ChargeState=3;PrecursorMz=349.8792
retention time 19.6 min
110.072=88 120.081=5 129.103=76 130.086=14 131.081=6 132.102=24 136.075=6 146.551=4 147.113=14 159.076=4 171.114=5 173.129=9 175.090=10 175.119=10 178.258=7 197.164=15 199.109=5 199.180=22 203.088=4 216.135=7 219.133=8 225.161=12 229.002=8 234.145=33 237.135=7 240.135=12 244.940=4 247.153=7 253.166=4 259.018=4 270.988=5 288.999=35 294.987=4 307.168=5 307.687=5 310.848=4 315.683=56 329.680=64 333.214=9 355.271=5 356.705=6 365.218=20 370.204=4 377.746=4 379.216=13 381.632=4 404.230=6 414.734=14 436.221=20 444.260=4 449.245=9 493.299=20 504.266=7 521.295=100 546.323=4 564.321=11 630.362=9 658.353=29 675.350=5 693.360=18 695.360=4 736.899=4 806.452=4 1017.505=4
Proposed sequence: KLIEKCVSK
Confidence: 0.99
Alternative assignments: none
PTMs: none
Precursor mass error: -0.0 ppm
Bond coverage: 7 of 8
From protein: Dolichol-phosphate mannosyltransferase subunit 1 (DPM1, O60762)
Species: Homo sapiens
Precursor neutral mass: 1046.616 Da
Order not shown by the fragments: K1-L2
Annotation:
- 129.103: y1-18
- 234.145: y2
- 436.221: y4
- 693.360: y6
- 147.113: y1
- 130.086: y1-17
- 225.161: b2-17
- 564.321: y5
- 333.214: y3
- 216.135: y2-18
- 355.271: b3
- 675.350: y6-18
- 806.452: y7

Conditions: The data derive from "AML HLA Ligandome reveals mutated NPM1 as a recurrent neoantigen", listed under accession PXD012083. Species: Homo sapiens. Sample details: clinical group: acute myeloid leukemia; extract: HLA-bound peptides (immunoprecipitation). These peptides were analyzed without prior protease digestion. Method used for fragmentation: HCD.